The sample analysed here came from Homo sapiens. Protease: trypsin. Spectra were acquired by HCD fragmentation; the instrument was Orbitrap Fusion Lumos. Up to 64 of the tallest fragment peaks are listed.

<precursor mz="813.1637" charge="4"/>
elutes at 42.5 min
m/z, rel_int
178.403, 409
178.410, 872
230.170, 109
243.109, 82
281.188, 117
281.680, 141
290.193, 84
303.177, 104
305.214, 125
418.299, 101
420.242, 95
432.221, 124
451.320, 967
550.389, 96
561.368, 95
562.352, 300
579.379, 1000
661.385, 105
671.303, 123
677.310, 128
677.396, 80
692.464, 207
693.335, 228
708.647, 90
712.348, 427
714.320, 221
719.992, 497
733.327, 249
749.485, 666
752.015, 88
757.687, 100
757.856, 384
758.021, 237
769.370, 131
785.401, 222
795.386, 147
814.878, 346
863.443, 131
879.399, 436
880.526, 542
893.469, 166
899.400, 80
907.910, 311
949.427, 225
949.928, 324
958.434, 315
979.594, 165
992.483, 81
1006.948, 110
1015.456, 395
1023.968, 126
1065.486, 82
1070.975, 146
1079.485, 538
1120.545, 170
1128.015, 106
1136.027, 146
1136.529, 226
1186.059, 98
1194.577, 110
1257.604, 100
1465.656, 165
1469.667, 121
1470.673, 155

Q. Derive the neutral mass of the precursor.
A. First m/z − 1.00728, then × 4: 3248.626 Da.

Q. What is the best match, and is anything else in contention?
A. (+304.21)-LNESDEQHQENEGTNQLVMGIQK(+304.21)
Confidence: confident

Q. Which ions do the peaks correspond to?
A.
y(1): 451.320
y(2): 579.379
y(2)^2: 290.193
y(3): 692.464
y(4): 749.485
y(5): 880.526
y(6): 979.594
b(1): 418.299
b(3): 661.385
b(5): 863.443
b(6): 992.483
b(7): 1120.545
b(8): 1257.604
b(9)^2: 693.335
b(10)^2: 757.856
b(11)^2: 814.878
b(12)^2: 879.399
b(13)^2: 907.910
b(14)^2: 958.434
b(15)^2: 1015.456
b(16)^2: 1079.485
b(17)^2: 1136.027
y(2)-H2O: 561.368
y(2)-NH3: 562.352
y(2)-NH3^2: 281.680
b(13)-NH3^2: 899.400
b(14)-H2O^2: 949.427
b(14)-NH3^2: 949.928
b(15)-NH3^2: 1006.948
b(16)-NH3^2: 1070.975
int. NQ: 243.109
cleaved tag: 305.214
b(17)^2+i: 1136.529

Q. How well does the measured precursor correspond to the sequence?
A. Calculated m/z: 813.1630; error: +0.9 ppm.

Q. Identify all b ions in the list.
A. b1, b3, b5, b6, b7, b8, b9, b10, b11, b12, b13, b14, b15, b16 and b17.

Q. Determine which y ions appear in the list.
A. y1, y2, y3, y4, y5 and y6.

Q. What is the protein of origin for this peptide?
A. Transcription initiation factor TFIID subunit 7 (TAF7, Q15545), residues 261 to 283.